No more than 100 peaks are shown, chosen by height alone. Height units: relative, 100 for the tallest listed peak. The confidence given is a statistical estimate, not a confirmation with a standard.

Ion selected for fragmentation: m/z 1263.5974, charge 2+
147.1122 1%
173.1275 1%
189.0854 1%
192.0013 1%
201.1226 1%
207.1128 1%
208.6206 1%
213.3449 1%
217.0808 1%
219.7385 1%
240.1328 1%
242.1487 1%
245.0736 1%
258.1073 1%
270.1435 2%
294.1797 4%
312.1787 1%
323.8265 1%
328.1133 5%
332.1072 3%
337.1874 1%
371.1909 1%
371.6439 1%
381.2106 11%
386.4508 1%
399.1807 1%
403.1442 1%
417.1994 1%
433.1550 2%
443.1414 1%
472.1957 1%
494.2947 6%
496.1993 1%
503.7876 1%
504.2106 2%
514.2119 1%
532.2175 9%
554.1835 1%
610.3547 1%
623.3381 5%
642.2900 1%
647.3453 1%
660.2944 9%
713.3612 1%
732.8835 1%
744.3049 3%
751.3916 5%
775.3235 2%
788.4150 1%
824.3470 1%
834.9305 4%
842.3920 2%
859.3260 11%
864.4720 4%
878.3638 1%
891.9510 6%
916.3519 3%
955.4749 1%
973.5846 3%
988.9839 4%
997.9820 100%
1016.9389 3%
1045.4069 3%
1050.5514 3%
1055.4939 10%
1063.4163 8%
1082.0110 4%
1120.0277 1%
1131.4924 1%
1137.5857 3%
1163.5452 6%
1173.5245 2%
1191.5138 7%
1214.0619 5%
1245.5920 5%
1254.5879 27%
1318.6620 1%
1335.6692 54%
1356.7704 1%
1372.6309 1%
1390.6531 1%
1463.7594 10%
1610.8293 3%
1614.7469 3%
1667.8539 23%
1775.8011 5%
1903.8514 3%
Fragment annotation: 147.1122 -> y1 | 294.1797 -> y2 | 381.2106 -> y3 | 494.2947 -> y4 | 623.3381 -> y5 | 751.3916 -> y6 | 864.4720 -> y7 | 1050.5514 -> y9 | 1137.5857 -> y10 | 1335.6692 -> y12 | 1463.7594 -> y13 | 1610.8293 -> y14 | 1667.8539 -> y15 | 891.9510 -> y16(2+) | 997.9820 -> y18(2+) | 1055.4939 -> y19(2+) | 1120.0277 -> y20(2+) | 1163.5452 -> y21(2+) | 1214.0619 -> y22(2+) | 201.1226 -> b2 | 417.1994 -> b4 | 532.2175 -> b5 | 744.3049 -> b7 | 859.3260 -> b8 | 916.3519 -> b9 | 1063.4163 -> b10 | 1191.5138 -> b11 | 1775.8011 -> b17 | 1903.8514 -> b18 | 1016.9389 -> b19(2+) | 1318.6620 -> y12-NH3 | 988.9839 -> y18-H2O(2+) | 270.1435 -> b3-H2O | 399.1807 -> b4-H2O | 514.2119 -> b5-H2O | 1045.4069 -> b10-H2O | 173.1275 -> a2 | 1254.5879 -> precursor-H2O(2+) | 189.0854 -> TS internal | 217.0808 -> SE internal | 242.1487 -> IQ internal | 245.0736 -> ED internal | 258.1073 -> QE internal | 328.1133 -> DPD internal | 332.1072 -> SED internal | 371.1909 -> EIQ internal | 433.1550 -> TSED internal | 443.1414 -> DPDD internal | 660.2944 -> PDDGFK internal
Peptide call: VTSEDPDDGFKPTSGEIQELSFK
Assignment confidence: very high
Other candidates: none in contention
Formula: C110H168N26O42 | Calculated monoisotopic mass: 2525.1809 Da | Intensity explained: 88% | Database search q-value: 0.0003 | Order taken from the database: P6-D7, P12-T13, G15-E16

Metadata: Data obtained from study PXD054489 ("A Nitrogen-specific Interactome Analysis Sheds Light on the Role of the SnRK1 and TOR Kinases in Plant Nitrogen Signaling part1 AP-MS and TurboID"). Taxon: Arabidopsis thaliana. Digest: trypsin. The measurements were made on Q Exactive.